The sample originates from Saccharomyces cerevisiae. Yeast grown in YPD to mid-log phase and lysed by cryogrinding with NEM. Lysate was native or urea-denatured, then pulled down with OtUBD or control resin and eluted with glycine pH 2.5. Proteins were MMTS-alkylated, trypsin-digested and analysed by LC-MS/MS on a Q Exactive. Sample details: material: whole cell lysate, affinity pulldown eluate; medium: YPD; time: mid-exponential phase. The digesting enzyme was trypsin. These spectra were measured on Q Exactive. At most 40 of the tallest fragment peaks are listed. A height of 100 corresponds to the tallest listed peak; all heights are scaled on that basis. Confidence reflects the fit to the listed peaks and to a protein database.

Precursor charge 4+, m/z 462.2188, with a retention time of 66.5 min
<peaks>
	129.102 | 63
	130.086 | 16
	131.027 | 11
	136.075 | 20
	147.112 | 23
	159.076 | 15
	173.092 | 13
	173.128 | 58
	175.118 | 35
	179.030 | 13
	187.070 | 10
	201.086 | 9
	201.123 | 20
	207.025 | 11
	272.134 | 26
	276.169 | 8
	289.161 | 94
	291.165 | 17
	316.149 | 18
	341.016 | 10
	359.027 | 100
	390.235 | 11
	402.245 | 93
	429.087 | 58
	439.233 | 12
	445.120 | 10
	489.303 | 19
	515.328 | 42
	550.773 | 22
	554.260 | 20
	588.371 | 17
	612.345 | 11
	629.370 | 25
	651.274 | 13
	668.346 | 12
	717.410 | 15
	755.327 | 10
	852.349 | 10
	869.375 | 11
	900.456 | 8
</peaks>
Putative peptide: SLDAETEAEEDHMLKK [90%]
Modifications: none
Share of listed intensity explained: 23%
Cleavages seen: 5 of 15
Neutral mass: 1844.846 Da
Residues the ladder does not order: S1-L2, A4-E7, A8-E9, E10-K15
Ions assigned:
  129.102 y1-H2O
  130.086 y1-NH3
  147.112 y1
  173.128 a2
  201.123 b2
  316.149 b3
  550.773 y9^2
  900.456 y7